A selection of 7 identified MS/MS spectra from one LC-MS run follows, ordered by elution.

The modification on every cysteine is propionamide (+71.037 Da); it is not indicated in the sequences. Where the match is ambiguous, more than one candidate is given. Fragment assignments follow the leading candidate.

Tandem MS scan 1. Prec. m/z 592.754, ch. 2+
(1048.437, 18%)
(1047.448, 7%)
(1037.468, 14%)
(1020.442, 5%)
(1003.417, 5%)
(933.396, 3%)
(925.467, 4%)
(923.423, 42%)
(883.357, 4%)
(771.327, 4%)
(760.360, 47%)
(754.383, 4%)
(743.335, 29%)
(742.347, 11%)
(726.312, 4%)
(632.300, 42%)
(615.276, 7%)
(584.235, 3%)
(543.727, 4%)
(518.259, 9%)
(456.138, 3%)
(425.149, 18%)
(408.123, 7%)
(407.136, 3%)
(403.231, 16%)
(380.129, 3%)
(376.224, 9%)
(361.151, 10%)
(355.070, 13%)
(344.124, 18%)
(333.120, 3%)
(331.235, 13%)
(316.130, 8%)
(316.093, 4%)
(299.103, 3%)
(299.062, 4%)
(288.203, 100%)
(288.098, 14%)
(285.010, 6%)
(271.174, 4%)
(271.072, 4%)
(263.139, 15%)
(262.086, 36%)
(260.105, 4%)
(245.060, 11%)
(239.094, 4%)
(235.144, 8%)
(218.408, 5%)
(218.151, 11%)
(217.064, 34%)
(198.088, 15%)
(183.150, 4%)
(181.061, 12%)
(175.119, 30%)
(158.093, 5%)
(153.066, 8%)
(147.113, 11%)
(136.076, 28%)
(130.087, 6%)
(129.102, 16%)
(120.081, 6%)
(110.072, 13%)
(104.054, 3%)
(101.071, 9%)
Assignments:
288.203: y2
760.360: y6
923.423: y7
632.300: y5
262.086: b2
175.119: y1
743.335: y6-NH3
136.076: imm(Y)
425.149: b3
403.231: y3
198.088: b2-CH4SO
1037.468: y8
742.347: y6-H2O
245.060: b2-NH3
361.151: b3-CH4SO
518.259: y4
101.071: imm(Q)
408.123: b3-NH3
615.276: y5-NH3
1020.442: y8-NH3
158.093: y1-NH3
271.174: y2-NH3
407.136: b3-H2O
104.054: imm(M)
Proposed peptides:
1) M(ox)NYQNDDLR, 0.99
Observed mass: 1183.493 Da

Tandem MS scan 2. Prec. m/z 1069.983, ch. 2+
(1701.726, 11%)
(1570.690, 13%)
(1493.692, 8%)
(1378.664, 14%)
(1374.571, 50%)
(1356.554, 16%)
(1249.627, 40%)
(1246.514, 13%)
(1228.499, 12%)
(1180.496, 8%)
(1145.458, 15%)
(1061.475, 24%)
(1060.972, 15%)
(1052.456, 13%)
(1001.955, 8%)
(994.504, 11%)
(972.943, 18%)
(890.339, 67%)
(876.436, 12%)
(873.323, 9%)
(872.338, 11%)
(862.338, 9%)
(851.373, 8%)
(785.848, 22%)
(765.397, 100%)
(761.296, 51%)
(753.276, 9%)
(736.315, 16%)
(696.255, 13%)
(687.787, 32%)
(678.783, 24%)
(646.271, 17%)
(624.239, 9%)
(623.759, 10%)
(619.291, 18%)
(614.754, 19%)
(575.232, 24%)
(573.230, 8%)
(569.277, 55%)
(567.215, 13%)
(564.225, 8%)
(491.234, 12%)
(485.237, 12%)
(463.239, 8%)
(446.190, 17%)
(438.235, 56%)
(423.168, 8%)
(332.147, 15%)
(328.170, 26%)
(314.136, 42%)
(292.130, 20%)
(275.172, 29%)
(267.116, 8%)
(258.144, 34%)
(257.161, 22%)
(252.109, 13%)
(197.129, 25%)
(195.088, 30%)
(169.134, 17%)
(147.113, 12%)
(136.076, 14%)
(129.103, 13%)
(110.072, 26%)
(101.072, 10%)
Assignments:
765.397: y6
890.339: b8
438.235: y3
569.277: y4
761.296: b7
1374.571: b13
314.136: b3-H2O
1249.627: y11
258.144: y2-NH3
687.787: b13++
195.088: b2
275.172: y2
328.170: int. PVM
110.072: imm(H)
197.129: int. PV
1061.475: prec-NH3++
575.232: b5
678.783: b13-H2O++
785.848: b15++
257.161: y2-H2O
292.130: int. YQ
614.754: b12-H2O++
972.943: y17++
619.291: int. PVMYQ
169.134: int. PV-CO
646.271: b6
446.190: b4
1356.554: b13-H2O
736.315: b14++
1060.972: prec-H2O++
1145.458: b11
332.147: b3
1378.664: y12
136.076: imm(Y)
1246.514: b12
252.109: int. HN
1570.690: b15
129.103: y1-H2O
491.234: int. PVMY
147.113: y1
485.237: int. PSATQ
876.436: y7-NH3
1228.499: b12-H2O
994.504: y8
1701.726: b16
101.072: imm(Q)
623.759: b12++
564.225: b11-H2O++
851.373: b16++
423.168: int. MYQ
1493.692: y13
573.230: b11++
Proposed peptides:
1) HGHNEADEPSATQPVMYQK, 0.99
Observed mass: 2137.951 Da

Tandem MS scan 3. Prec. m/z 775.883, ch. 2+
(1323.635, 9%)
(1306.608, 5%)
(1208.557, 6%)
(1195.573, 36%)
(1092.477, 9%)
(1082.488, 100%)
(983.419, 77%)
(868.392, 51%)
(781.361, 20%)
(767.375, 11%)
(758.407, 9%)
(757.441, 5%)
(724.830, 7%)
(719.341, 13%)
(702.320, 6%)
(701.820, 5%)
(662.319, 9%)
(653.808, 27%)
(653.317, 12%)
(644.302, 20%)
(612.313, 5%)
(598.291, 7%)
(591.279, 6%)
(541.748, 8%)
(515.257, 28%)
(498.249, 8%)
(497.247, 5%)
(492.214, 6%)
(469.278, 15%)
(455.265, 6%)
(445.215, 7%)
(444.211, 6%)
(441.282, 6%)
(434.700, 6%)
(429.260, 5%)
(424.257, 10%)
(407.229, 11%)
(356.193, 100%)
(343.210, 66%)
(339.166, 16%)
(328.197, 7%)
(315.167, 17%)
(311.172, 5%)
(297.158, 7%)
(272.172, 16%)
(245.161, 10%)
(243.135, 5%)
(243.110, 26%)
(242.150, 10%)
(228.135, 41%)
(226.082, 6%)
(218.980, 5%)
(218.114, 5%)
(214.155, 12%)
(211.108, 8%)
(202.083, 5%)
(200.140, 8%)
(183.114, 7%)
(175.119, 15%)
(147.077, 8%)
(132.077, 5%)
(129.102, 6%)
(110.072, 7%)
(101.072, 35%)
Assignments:
356.193: b3
1082.488: y10
983.419: y9
343.210: y3
868.392: y8
228.135: b2
1195.573: y11
101.072: imm(Q)
515.257: y5
653.808: y12-NH3++
243.110: int. NQ
644.302: y6
781.361: y7
272.172: y2
339.166: b3-NH3
175.119: y1
469.278: b4
719.341: y13++
653.317: y12-H2O++
214.155: int. QI-CO
767.375: prec-NH3++
242.150: int. QI
662.319: y12++
1323.635: y12
200.140: a2
541.748: y10++
211.108: b2-NH3
598.291: y11++
110.072: imm(H)
328.197: a3
1208.557: b11
434.700: y8++
441.282: a4
455.265: int. NQIV
492.214: y9++
1306.608: y12-NH3
497.247: y5-H2O
Proposed peptides:
1) LNQIVDSHEGDAPR, 0.99
Observed mass: 1549.751 Da

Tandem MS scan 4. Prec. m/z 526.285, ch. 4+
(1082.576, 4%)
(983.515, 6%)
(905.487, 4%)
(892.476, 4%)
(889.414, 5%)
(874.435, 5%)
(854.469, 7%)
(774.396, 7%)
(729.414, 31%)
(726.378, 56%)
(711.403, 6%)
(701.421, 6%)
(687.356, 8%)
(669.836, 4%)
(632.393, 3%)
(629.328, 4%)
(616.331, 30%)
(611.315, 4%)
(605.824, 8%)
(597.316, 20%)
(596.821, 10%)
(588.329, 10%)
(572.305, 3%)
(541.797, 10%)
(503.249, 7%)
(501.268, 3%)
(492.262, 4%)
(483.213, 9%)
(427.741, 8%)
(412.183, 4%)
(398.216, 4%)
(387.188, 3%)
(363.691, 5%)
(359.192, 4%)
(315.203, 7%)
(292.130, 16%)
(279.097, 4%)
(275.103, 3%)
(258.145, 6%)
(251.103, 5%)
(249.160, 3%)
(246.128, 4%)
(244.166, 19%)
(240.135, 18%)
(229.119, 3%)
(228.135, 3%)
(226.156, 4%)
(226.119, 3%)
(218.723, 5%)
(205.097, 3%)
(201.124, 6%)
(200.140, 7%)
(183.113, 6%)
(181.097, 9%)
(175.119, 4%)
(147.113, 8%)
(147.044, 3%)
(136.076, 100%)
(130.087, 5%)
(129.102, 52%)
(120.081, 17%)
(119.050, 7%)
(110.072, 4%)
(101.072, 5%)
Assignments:
136.076: imm(Y)
726.378: y8
129.102: y1-H2O
729.414: b7
616.331: b6
597.316: y12-NH3++
244.166: y2
240.135: int. EK-H2O
292.130: int. YQ
541.797: y11++
596.821: y12-H2O++
605.824: y12++
147.113: y1
687.356: y13++
427.741: y9++
503.249: b5
315.203: y3
854.469: y9
200.140: int. QV-CO
201.124: int. VE-CO
711.403: b7-H2O
983.515: y10
701.421: a7
258.145: int. EK
363.691: y8++
101.072: imm(Q)
130.087: y1-NH3
412.183: int. PGAGE
492.262: y10++
629.328: y7
611.315: y7-H2O
226.156: y2-H2O
359.192: b3
892.476: b8
1082.576: y11
229.119: int. VE
387.188: int. ESGL
501.268: y5
226.119: int. PGA
228.135: int. QV
572.305: y6
Proposed peptides:
1) KTESGLLYQVEKPGAGEAPK, 0.98
Observed mass: 2101.111 Da

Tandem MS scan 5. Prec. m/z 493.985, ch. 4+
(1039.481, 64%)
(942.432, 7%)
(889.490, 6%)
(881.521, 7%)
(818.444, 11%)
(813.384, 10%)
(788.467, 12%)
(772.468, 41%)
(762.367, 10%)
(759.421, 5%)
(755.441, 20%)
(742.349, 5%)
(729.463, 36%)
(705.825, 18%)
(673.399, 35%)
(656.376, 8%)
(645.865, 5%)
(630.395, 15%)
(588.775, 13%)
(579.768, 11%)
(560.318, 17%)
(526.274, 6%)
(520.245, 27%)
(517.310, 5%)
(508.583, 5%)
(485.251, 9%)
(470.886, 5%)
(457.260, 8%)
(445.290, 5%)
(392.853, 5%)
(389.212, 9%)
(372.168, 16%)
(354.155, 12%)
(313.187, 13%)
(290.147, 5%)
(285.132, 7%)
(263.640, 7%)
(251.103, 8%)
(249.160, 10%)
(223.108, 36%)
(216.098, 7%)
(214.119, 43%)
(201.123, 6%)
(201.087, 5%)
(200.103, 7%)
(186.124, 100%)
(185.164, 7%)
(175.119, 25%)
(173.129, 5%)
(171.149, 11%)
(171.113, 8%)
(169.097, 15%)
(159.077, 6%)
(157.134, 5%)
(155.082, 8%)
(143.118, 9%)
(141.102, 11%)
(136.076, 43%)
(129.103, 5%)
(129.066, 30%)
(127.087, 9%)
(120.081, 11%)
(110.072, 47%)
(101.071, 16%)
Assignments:
1039.481: y9
110.072: imm(H)
136.076: imm(Y)
129.066: b2
520.245: y9++
175.119: y1
705.825: y12++
101.071: a2
372.168: int. SFH
588.775: y10++
354.155: int. SFH-H2O
579.768: y10-H2O++
120.081: imm(F)
813.384: y7
762.367: y13++
485.251: int. ISFH
389.212: y3
216.098: int. GAS
200.103: b3
942.432: y8
263.640: y4++
526.274: y4
742.349: y6
290.147: y2
392.853: y10+++
470.886: y12+++
508.583: y13+++
Proposed peptides:
1) AGASYISFHPEASEHVDR, 0.99
Observed mass: 1971.911 Da

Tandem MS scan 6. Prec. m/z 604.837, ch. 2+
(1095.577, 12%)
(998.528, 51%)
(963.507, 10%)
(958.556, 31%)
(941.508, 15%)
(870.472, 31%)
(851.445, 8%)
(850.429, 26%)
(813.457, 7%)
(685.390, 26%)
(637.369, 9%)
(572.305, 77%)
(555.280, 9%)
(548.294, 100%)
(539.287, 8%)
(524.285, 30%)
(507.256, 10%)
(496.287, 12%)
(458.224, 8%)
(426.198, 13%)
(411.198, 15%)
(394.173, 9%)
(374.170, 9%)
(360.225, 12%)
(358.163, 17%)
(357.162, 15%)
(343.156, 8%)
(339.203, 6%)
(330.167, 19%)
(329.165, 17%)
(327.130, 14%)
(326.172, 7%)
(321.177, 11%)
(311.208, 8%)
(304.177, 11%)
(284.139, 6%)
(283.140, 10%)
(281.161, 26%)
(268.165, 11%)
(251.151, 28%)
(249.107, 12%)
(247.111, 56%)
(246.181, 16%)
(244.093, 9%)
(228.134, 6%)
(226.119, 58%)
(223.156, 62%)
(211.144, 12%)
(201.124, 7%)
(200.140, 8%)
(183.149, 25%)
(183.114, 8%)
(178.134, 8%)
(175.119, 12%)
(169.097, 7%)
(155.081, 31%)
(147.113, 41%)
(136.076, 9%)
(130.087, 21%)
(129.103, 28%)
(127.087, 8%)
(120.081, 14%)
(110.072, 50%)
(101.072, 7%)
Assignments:
548.294: y11++
572.305: y5
226.119: int. PGA
998.528: y10
147.113: y1
155.081: int. PG
870.472: y8
524.285: b6
129.103: y1-H2O
685.390: y6
183.149: a2
130.087: y1-NH3
246.181: y2
411.198: int. PGAGQ
941.508: y9
327.130: int. PDN
426.198: int. PDNV
211.144: b2
1095.577: y11
360.225: y3
496.287: a6
268.165: b3
507.256: b6-NH3
283.140: int. PGAG
555.280: y5-NH3
637.369: b7
458.224: y4-NH3
539.287: y11-H2O++
127.087: int. PG-CO
311.208: a4
101.072: imm(Q)
813.457: y7
326.172: int. LPD
339.203: b4
Proposed peptides:
1) LPGAGQLPDNVK, 0.99
Observed mass: 1207.659 Da

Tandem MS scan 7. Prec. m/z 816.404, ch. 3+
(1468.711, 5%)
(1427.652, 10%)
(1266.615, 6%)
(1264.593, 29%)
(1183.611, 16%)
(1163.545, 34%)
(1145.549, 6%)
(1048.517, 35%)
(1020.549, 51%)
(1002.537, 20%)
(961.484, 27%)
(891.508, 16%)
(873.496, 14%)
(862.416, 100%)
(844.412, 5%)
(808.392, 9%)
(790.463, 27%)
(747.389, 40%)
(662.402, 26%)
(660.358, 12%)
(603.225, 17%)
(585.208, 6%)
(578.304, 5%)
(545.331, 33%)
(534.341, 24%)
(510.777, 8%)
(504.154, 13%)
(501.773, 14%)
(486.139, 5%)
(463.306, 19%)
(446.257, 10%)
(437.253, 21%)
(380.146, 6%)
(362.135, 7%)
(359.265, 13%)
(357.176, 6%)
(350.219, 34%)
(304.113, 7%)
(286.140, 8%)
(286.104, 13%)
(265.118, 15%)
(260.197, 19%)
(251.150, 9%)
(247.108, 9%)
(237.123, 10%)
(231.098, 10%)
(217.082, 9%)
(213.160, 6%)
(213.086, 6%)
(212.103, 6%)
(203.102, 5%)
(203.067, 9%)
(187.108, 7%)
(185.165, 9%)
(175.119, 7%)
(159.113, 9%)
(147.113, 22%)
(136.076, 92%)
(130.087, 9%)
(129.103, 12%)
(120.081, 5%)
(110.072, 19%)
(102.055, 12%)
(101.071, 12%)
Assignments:
862.416: y8
136.076: imm(Y)
1020.549: b9
747.389: y7
1048.517: y10
350.219: b3
1163.545: y11
545.331: y5
1264.593: y12
790.463: b7
961.484: y9
662.402: b6
534.341: b5
147.113: y1
437.253: b8-H2O++
1002.537: b9-H2O
463.306: b4
110.072: imm(H)
260.197: y2
1183.611: b10
891.508: b8
265.118: int. YT
501.773: b9-H2O++
873.496: b8-H2O
359.265: y3
286.104: int. TDS-H2O
102.055: imm(E)
101.071: imm(Q)
660.358: y6
129.103: y1-H2O
1427.652: y13
446.257: b8++
231.098: int. TE
237.123: int. YT-CO
185.165: a2
251.150: int. IH
247.108: int. YT-H2O
130.087: y1-NH3
203.067: int. DS
217.082: int. TD
159.113: int. SV-CO
510.777: b9++
286.140: int. GEV
304.113: int. TDS
187.108: int. SV
362.135: int. YTD-H2O
213.160: b2
380.146: int. YTD
213.086: int. TE-H2O
844.412: y8-H2O
1468.711: b13-H2O
203.102: int. TE-CO
Proposed peptides:
1) VIHLAQQTEYTDSVDSDGEVIK, 0.99
Observed mass: 2446.190 Da

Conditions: The enzyme used for digestion was trypsin. The measurements were made on Q Exactive.